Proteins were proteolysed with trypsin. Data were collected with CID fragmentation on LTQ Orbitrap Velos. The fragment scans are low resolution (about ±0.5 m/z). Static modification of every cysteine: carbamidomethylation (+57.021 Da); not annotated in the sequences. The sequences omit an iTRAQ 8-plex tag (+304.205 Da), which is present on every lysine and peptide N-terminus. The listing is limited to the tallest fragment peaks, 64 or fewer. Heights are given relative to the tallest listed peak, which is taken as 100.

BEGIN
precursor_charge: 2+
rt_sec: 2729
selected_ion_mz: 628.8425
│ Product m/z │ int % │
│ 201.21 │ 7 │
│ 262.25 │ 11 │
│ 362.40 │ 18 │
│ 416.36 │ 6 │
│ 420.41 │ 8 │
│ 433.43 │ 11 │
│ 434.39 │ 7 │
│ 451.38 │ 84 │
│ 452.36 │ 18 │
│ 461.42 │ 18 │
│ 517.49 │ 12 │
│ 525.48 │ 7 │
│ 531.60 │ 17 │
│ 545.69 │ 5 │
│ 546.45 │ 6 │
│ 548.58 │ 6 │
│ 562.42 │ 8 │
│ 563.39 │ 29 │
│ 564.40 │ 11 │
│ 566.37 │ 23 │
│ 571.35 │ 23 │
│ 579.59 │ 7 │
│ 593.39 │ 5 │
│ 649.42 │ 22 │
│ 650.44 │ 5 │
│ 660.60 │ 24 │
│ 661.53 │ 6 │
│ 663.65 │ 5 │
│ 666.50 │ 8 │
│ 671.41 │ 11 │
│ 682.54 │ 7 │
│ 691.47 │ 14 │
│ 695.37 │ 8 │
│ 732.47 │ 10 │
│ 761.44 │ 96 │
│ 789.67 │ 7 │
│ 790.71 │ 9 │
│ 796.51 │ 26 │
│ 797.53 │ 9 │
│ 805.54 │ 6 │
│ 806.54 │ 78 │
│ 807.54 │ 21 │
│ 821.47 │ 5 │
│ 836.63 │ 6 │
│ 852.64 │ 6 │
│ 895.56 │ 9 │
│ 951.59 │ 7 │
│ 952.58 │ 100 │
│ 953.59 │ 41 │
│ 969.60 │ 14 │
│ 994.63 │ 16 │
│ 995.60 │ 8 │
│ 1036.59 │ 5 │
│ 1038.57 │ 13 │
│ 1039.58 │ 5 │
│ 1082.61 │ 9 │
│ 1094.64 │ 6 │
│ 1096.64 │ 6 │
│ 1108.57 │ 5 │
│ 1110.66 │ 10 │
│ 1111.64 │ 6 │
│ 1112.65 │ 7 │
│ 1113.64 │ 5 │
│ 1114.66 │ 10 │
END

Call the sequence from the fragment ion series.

The uncharged mass of the precursor at m/z 628.8425 (2+) is 1255.670 Da.

y ions: C-terminus first, starting mass water plus a proton (19.018):
y 451.38: +432.36 = possibly K(+304.21)
y 566.37: +114.99 = D
y 695.37: +129.00 = E
y 796.51: +101.14 = T
y 895.56: +99.05 = V
Taking the last y ion from MH+ leaves 361.12 = G with the terminal +304.21

For the b series, read from the N-terminus and start from a proton (1.007):
b1 362.40: +361.39 = G with the terminal +304.21
b2 461.42: +99.02 = V
b3 562.42: +101.00 = T
b4 691.47: +129.05 = E
b5 806.54: +115.07 = D
b6 969.60: +163.06 = Y
b7 1082.61: +113.01 = L/I
Subtracting water and the last b ion from MH+: 156.06 = R

GVTEDYLR, calculated mass 1255.672 Da, is the peptide that was matched. The mass differences alone cannot distinguish L from I.

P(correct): 99%
Fragment annotation:
| m/z | ion |
|---|---|
| 362.40 | b1 |
| 433.43 | a2 |
| 451.38 | y3 |
| 452.36 | y3 isotope |
| 461.42 | b2 |
| 562.42 | b3 |
| 566.37 | y4 |
| 691.47 | b4 |
| 695.37 | y5 |
| 796.51 | y6 |
| 797.53 | y6 isotope |
| 806.54 | b5 |
| 807.54 | b5 isotope |
| 895.56 | y7 |
| 951.59 | b6-H2O |
| 969.60 | b6 |
| 1082.61 | b7 |